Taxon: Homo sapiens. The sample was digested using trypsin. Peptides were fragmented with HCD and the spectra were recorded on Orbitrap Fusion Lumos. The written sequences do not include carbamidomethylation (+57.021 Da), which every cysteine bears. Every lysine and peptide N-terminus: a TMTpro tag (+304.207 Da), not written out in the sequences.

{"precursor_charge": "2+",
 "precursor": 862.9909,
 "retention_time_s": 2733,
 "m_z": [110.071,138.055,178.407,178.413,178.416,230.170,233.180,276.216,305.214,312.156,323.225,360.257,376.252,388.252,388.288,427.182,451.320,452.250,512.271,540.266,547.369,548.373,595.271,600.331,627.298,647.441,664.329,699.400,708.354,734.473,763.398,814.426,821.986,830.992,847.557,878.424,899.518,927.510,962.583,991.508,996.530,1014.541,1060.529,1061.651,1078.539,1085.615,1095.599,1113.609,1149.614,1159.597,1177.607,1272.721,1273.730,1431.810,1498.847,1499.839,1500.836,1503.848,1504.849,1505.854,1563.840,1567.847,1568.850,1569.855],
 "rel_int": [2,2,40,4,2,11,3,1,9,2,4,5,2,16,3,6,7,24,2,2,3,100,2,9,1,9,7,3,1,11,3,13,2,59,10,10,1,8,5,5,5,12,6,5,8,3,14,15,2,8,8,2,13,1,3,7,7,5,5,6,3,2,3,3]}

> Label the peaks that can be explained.
y1 +K: 451.32
y2 +P: 548.37
y3 +V: 647.44
y4 +S: 734.47
y5 +I: 847.56
y6 +D: 962.58
y7 +V: 1061.65
y9 +PD: 1273.73
b1 +M(ox): 452.25
b3 +PD: 664.33
b4 +V: 763.40
b5 +D: 878.42
b6 +I: 991.51
b7 +S: 1078.54
b8 +V: 1177.61
b3-CH4SO: 600.33
b4-CH4SO: 699.40
b5-CH4SO: 814.43
b6-CH4SO: 927.51
b7-CH4SO: 1014.54
b7-H2O: 1060.53
b8-CH4SO: 1113.61
b8-H2O: 1159.60
a8: 1149.61
precursor-CH4SO^2: 830.99
internal PDV: 312.16
internal PDVD: 427.18
internal PDVDI: 540.27
internal PDVDIS: 627.30
intact tag: 305.21

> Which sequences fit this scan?
M(ox)PDVDISVPK
Conf.: 99%

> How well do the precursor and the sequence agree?
-0.2 ppm, based on a calculated m/z of 862.9911.

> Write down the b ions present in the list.
b1, b3, b4, b5, b6, b7 and b8.

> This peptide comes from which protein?
Neuroblast differentiation-associated protein AHNAK (AHNAK, Q09666), residues 5145 to 5154.

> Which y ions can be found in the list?
y1, y2, y3, y4, y5, y6, y7 and y9.